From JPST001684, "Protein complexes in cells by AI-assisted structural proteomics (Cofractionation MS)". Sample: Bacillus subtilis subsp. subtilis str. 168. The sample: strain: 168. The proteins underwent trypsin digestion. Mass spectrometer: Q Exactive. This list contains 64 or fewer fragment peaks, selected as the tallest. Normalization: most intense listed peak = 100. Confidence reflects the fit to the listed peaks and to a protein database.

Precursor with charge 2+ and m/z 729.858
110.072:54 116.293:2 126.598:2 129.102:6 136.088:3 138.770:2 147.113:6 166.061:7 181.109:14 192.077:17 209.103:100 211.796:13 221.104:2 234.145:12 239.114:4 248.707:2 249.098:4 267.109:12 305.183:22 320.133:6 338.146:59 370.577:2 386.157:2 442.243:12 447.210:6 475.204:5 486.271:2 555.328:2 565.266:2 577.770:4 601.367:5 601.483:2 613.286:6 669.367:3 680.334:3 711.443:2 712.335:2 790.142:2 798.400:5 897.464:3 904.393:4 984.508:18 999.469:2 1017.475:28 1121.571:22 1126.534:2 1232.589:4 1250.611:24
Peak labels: 147.113 (y1 +K), 234.145 (y2 +S), 305.183 (y3 +A), 442.243 (y4 +H), 555.328 (y5 +L), 669.367 (y6 +N), 798.400 (y7 +E), 984.508 (y9 +SV), 1121.571 (y10 +H), 1250.611 (y11 +E), 209.103 (b2 +AH), 338.146 (b3 +E), 475.204 (b4 +H), 904.393 (b8), 1017.475 (b9 +L), 577.770 (b10^2 +H), 613.286 (b11^2 +A), 129.102 (y1-18), 1232.589 (y11-18), 320.133 (b3-18), 999.469 (b9-18), 181.109 (a2), 447.210 (a4), 239.114 (internal HE-28), 249.098 (internal HE-18), 267.109 (internal HE), 110.072 (imm(H))
Match: AHEHSVENLHASK
Est. probability: 99%
Other contenders: none found
Modifications: none; Molecular formula: C61H95N21O21; Monoisotopic mass: 1457.7011 Da; Taxon: Bacillus subtilis; Order not shown by the fragments: A1-H2, S5-V6